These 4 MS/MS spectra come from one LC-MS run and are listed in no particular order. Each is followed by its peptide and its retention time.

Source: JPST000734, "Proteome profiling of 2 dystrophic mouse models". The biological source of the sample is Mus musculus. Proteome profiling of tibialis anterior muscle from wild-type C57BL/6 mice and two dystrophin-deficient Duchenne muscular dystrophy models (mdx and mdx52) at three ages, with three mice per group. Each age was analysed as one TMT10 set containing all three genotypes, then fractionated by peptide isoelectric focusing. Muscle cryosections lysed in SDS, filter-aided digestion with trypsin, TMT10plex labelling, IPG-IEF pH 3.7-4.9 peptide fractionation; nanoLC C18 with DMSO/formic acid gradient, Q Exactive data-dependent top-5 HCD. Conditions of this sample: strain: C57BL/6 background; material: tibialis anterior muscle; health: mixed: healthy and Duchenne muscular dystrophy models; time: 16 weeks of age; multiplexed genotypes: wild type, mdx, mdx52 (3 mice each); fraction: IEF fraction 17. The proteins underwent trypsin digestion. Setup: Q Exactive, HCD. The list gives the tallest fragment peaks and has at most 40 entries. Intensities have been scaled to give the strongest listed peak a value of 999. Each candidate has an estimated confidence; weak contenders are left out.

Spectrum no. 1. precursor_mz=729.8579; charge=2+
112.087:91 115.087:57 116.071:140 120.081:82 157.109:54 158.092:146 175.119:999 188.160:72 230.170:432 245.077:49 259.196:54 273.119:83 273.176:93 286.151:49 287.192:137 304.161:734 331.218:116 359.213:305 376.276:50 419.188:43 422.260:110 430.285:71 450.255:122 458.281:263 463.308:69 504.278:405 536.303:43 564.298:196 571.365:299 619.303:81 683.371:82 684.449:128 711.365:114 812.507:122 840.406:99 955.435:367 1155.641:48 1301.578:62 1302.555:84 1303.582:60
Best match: (+229.16)-GYNFEDLTDR
Est. probability: 99%
Peak identities: 175.119 (y1) | 230.170 (tag ion) | 504.278 (y4) | 955.435 (b6) | 564.298 (b3) | 158.092 (y1-NH3) | 287.192 (b1) | 450.255 (b2) | 711.365 (b4) | 422.260 (a2) | 840.406 (b5) | 112.087 (immonium R-NH3) | 273.119 (y2-NH3) | 120.081 (immonium F) | 683.371 (a4) | 619.303 (y5) | 259.196 (a1) | 157.109 (y1-H2O) | 245.077 (internal-ED) | 536.303 (a3)
RT (min): 46.4

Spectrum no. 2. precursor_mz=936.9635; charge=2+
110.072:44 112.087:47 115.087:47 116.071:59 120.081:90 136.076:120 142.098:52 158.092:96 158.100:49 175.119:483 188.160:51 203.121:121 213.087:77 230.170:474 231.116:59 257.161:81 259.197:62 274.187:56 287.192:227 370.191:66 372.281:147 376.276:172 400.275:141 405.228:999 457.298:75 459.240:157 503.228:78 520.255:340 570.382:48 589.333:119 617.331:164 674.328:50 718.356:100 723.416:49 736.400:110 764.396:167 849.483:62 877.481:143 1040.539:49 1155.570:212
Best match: (+229.16)-GLGC(+57.02)FLYDTPDMVR
Est. probability: 99%
Peak identities: 405.228 (y3) | 175.119 (y1) | 230.170 (tag ion) | 520.255 (y4) | 287.192 (b1) | 1155.570 (b8) | 764.396 (b5) | 617.331 (b4) | 372.281 (a2) | 877.481 (b6) | 400.275 (b2) | 203.121 (internal-MV-CO) | 136.076 (immonium Y) | 589.333 (a4) | 736.400 (a5) | 718.356 (y6) | 158.092 (y1-NH3) | 120.081 (immonium F) | 257.161 (y2-NH3) | 503.228 (y4-NH3) | 213.087 (internal-PD) | 457.298 (b3) | 849.483 (a6) | 259.197 (a1) | 231.116 (internal-MV) | 274.187 (y2) | 1040.539 (b7) | 112.087 (immonium R-NH3)
RT (min): 56.5

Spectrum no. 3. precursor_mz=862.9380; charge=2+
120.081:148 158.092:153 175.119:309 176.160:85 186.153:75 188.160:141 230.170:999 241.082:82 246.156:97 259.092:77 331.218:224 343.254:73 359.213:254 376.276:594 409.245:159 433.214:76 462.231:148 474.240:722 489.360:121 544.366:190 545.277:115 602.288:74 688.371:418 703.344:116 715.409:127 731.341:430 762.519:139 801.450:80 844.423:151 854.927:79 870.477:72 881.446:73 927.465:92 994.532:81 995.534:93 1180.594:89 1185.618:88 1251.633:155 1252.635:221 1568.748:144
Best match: (+229.16)-EDAGEITFSLGNSR
Est. probability: 99%
Peak identities: 230.170 (tag ion) | 474.240 (b2) | 731.341 (b5) | 175.119 (y1) | 359.213 (b1) | 331.218 (a1) | 1252.635 (y12 13C) | 1251.633 (y12) | 158.092 (y1-NH3) | 844.423 (b6) | 120.081 (immonium F) | 703.344 (a5) | 545.277 (b3) | 995.534 (y9 13C) | 927.465 (b7-H2O) | 1180.594 (y11) | 994.532 (y9) | 433.214 (y4) | 881.446 (y8)
RT (min): 48.8

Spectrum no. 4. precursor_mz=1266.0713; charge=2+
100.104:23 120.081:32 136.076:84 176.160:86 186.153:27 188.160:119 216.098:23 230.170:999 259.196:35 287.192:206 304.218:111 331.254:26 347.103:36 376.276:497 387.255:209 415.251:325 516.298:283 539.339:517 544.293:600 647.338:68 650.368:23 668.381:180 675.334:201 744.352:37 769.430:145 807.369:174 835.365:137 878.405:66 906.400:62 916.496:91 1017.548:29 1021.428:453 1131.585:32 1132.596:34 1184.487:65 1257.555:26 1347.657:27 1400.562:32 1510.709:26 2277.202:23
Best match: (+229.16)-GQEMC(+57.02)ADYSENTFTEYK(+229.16)
Est. probability: 90%
Peak identities: 230.170 (tag ion) | 544.293 (b3) | 539.339 (y2) | 376.276 (y1) | 1021.428 (b7) | 415.251 (b2) | 516.298 (a3) | 387.255 (a2) | 287.192 (b1) | 675.334 (b4) | 668.381 (y3) | 807.369 (a5) | 769.430 (y4) | 835.365 (b5) | 916.496 (y5) | 136.076 (immonium Y) | 647.338 (a4) | 878.405 (a6) | 1184.487 (b8) | 906.400 (b6) | 347.103 (internal-C(+57.02)AD) | 259.196 (a1) | 1132.596 (y7 13C) | 120.081 (immonium F) | 1131.585 (y7) | 1400.562 (b10) | 1017.548 (y6) | 1347.657 (y9) | 1257.555 (p-NH3²⁺) | 650.368 (y3-H2O) | 216.098 (internal-NT)
RT (min): 47.3